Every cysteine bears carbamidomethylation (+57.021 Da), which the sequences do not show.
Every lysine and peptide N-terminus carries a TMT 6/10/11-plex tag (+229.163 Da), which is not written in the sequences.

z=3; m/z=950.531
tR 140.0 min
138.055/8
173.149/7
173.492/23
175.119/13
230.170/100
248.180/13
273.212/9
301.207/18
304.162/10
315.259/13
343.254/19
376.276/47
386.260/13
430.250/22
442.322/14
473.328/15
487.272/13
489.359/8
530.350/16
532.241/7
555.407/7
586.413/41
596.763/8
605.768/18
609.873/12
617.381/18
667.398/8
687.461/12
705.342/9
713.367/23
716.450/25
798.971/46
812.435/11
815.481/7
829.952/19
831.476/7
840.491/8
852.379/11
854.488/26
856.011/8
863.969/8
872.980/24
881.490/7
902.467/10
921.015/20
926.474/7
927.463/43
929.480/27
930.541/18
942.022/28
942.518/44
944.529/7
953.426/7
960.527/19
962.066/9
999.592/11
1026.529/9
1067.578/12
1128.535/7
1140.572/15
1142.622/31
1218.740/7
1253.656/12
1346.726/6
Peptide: AEGPEVDVNLPKPDVDVSGPK (99%)
Mods: only the fixed ones
Formula: C118[13C]12H212N27[15N]3O40
Calculated mass: 2848.5791 Da
Precursor neutral mass: 2848.571 Da
Annotation:
- 230.170: cleaved tag
- 376.276: y1
- 798.971: y11^2
- 927.463: b7
- 1142.622: y9
- 854.488: b12^2
- 716.450: y5
- 713.367: b5
- 430.250: b2
- 960.527: b14^2
- 930.541: y7
- 617.381: y4
- 301.207: b1
- 530.350: y3
- 1140.572: b9
- 473.328: y2
- 487.272: b3
- 1253.656: b10
- 1067.578: b16^2
- 812.435: b6
- 273.212: a1
- 962.066: y14^2
- 1026.529: b8
- 667.398: internal PKPD
- 881.490: internal PKPDVD
- 831.476: y6
- 944.529: parent-H2O^3

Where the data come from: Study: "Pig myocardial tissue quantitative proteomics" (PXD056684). The sample derives from Sus scrofa domesticus. Recorded for this sample: strain: Large White; material: myocardial tissue. The proteins had been digested by trypsin. The peptide ions were fragmented by HCD; the mass spectrometer was Orbitrap Fusion.